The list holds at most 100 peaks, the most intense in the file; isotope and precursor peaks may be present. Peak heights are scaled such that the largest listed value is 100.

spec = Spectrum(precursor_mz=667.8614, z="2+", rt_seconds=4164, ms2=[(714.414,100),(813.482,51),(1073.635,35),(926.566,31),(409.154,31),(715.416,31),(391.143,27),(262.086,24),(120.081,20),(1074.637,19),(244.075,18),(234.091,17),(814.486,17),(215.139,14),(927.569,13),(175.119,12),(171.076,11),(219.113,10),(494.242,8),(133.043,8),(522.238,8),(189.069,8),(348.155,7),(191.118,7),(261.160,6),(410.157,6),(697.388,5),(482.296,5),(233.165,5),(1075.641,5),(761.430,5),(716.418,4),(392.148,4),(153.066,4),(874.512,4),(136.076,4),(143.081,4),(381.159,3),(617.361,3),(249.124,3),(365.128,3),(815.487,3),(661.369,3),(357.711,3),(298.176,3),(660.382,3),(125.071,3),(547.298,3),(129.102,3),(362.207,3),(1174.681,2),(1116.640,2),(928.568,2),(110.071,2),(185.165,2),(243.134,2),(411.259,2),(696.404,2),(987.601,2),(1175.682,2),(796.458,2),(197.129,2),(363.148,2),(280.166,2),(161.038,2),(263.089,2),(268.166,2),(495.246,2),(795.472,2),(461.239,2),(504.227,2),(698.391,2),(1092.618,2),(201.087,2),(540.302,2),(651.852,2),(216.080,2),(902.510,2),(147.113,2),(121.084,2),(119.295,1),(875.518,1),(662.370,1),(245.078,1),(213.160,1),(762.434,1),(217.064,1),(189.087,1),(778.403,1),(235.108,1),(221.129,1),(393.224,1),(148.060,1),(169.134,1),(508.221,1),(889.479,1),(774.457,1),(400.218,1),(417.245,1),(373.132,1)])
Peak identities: 120.081 Imm-F, 121.084 Imm-F M+1, 133.043 a1, 169.134 VP-CO internal, 175.119 y1, 185.165 IV-CO internal, 197.129 VP internal, 213.160 IV internal, 215.139 LE-CO internal, 221.129 TF-CO internal, 233.165 FI-CO internal, 234.091 a2, 243.134 LE internal, 244.075 b2-H2O, 245.078 b2-H2O M+1, 249.124 TF internal, 261.160 FI internal, 262.086 b2, 263.089 b2 M+1, 280.166 PSI-H2O internal, 298.176 PSI internal, 357.711 y6^2, 362.207 TFI internal, 381.159 a3, 391.143 b3-H2O, 392.148 b3-H2O M+1, 400.218 y3-NH3, 409.154 b3, 410.157 b3 M+1, 411.259 PSIL internal, 417.245 y3, 494.242 a4, 495.246 a4 M+1, 504.227 b4-H2O, 522.238 b4, 540.302 PSILE internal, 617.361 y5, 696.404 y6-H2O, 697.388 y6-NH3, 698.391 y6-NH3 M+1, 714.414 y6, 715.416 y6 M+1, 716.418 y6 M+2, 795.472 y7-H2O, 796.458 y7-NH3, 813.482 y7, 814.486 y7 M+1, 815.487 y7 M+2, 926.566 y8, 927.569 y8 M+1, 928.568 y8 M+2, 1073.635 y9, 1074.637 y9 M+1, 1075.641 y9 M+2, 1174.681 y10, 1175.682 y10 M+1
Best candidate: C(+57.02)TFIVPSILER
Confidence in the match: 99%
Other possibilities: none
Formula: C60H99N15O17S
Precursor error: +1.4 ppm
Bonds covered: 8 of 10

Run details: Peptides were produced with trypsin as the protease. Fragmentation was carried out by HCD, with Orbitrap Exploris 480 as the instrument.